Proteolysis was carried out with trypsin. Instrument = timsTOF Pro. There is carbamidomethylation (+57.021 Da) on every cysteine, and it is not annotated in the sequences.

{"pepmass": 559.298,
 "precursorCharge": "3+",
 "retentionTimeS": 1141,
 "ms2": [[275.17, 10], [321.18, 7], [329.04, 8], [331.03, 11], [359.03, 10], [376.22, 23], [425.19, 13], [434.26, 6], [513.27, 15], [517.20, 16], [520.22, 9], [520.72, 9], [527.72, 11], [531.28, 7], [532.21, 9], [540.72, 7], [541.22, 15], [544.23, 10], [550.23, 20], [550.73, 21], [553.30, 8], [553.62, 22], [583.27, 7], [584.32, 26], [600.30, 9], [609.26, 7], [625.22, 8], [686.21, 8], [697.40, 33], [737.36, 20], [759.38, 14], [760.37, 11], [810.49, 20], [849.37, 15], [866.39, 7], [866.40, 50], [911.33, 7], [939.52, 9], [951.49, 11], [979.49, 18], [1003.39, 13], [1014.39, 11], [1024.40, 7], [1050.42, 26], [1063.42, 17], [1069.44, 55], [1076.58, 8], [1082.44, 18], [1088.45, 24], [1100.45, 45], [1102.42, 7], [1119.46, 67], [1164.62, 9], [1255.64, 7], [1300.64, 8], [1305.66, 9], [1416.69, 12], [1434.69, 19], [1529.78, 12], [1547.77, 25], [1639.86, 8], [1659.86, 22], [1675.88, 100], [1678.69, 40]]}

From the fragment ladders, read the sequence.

The precursor has m/z 559.298 and charge 3+, which gives a neutral mass of 1674.872 Da.

y-ion series, C-terminus onward, starting at 19.018 (water plus a proton):
y 275.17: +256.15 = tentatively K + Q, order unknown
y 376.22: +101.05 = T
y 513.27: +137.05 = H
y 584.32: +71.05 = A
y 697.40: +113.08 = L/I
y 810.49: +113.09 = L/I
y 939.52: +129.03 = E
y 1076.58: +137.06 = H
y 1305.66: +229.08 = tentatively D + N, order unknown
y 1434.69: +129.03 = E
y 1547.77: +113.08 = L/I
From the last y ion to the whole peptide (MH+): 128.11 = K

From a start of one proton (1.007), the b ions read from the N-terminal end:
b 600.30: +599.29 = a stretch that the mass alone does not identify
b 737.36: +137.06 = H
b 866.40: +129.04 = E
b 979.49: +113.09 = L/I
b 1529.78: +550.29 = a stretch that the mass alone does not identify
Subtract the last b ion from the whole peptide (MH+, less water): 128.09 = K

Across the two ladders, b 1529.78 to the complement of y 275.17: 128.06 = tentatively Q, or A + G, order unknown

These singly charged ions give only part of the sequence: KLE<229.08>HELLAHT<128.06>K. Leu and Ile weigh the same, so both are written L.

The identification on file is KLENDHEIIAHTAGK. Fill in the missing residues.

- ND: calculated 229.070, observed 229.08
- AG: calculated 128.059, observed 128.06
Whole peptide: calculated 1674.869 Da, measured 1674.872.

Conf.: 0.99
Marked peaks:
- 275.17: y3
- 376.22: y4
- 425.19: b7-NH3^2+
- 513.27: y5
- 553.30: precursor-H2O^3+
- 553.62: precursor-NH3^3+
- 583.27: b5-NH3
- 584.32: y6
- 600.30: b5
- 697.40: y7
- 737.36: b6
- 810.49: y8
- 849.37: b7-NH3
- 866.40: b7
- 939.52: y9
- 951.49: a8
- 979.49: b8
- 1076.58: y10
- 1300.64: b11
- 1305.66: y12
- 1416.69: y13-H2O
- 1434.69: y13
- 1529.78: b14
- 1547.77: y14
- 1675.88: precursor